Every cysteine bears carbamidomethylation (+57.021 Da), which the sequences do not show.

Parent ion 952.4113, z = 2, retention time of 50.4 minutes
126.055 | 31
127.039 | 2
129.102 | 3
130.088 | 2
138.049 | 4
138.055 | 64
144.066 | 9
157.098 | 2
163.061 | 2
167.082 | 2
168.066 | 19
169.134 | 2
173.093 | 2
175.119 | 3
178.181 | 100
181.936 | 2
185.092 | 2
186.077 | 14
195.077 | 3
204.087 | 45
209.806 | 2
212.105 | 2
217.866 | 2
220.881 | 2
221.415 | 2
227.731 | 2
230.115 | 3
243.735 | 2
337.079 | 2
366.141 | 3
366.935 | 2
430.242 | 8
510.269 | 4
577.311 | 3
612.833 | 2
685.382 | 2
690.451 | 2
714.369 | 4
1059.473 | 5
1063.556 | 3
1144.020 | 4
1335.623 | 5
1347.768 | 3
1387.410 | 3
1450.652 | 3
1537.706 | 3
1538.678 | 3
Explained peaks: y1 +R (175.12) | y4 +PGT (430.24) | y5 +F (577.31) | y6 +H (714.37) | y9 +CNA (1059.47) | y11 +YI (1335.62) | y12 +D (1450.65)
Top hit: DNHSDYICNAHFPGTR - high
Mods: only the fixed ones; Theoretical neutral mass: 1902.8067 Da; Error: +0.7 ppm; Backbone bonds with an ion: 7 of 15; Measured neutral mass: 1902.808 Da; Specificity: one end was not made by the enzyme; Order not fixed by the main ion series: D1-S4, Y6-I7, C8-A10, P13-T15

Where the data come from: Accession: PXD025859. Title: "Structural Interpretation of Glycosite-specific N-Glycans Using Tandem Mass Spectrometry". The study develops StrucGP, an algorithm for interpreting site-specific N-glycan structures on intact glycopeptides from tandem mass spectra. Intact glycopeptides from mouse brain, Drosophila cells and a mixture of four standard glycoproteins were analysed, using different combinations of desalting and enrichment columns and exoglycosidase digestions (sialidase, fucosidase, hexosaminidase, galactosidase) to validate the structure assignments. Sample details: organism: Mus musculus; material: brain; treatment: fucosidase. The protease here was trypsin. Setup: Orbitrap Fusion Lumos, HCD.